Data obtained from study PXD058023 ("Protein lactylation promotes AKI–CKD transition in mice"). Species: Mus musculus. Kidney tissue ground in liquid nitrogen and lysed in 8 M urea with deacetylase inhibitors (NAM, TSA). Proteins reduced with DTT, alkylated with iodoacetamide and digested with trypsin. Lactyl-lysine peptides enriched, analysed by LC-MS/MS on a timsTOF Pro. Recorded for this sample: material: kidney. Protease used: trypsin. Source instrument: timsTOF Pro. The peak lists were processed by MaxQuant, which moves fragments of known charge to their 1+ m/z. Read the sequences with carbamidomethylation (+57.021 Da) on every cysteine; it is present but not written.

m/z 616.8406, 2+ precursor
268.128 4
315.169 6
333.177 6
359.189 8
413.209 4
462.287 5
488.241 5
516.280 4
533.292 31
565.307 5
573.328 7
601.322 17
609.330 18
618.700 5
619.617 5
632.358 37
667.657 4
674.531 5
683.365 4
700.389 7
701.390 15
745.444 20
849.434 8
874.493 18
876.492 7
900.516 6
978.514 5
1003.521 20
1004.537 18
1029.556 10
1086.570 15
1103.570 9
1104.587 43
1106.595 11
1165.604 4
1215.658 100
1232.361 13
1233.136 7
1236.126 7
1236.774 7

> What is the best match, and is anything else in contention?
KTEEIVK[Lactyl]EGK
Posterior probability: 0.90

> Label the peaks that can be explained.
y3-H2O 315.169
y3 333.177
b3 359.189
b4 488.241
y4 533.292
a5 573.328
b5 601.322
y5 632.358
b6-NH3 683.365
b6 700.389
y6 745.444
y7 874.493
b7 900.516
y8 1003.521
b8 1029.556
b9 1086.570
y9 1104.587

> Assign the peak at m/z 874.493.
You are looking at y7 at m/z 874.493, which corresponds to the last 7 residues (EIVKEGK), charge 1+.

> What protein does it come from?
Acyl-coenzyme A diphosphatase NUDT19 (Nudt19, P11930), residues 307 to 316.

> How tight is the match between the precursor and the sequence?
Using the theoretical m/z of 616.8403, one obtains an error of +0.5 ppm.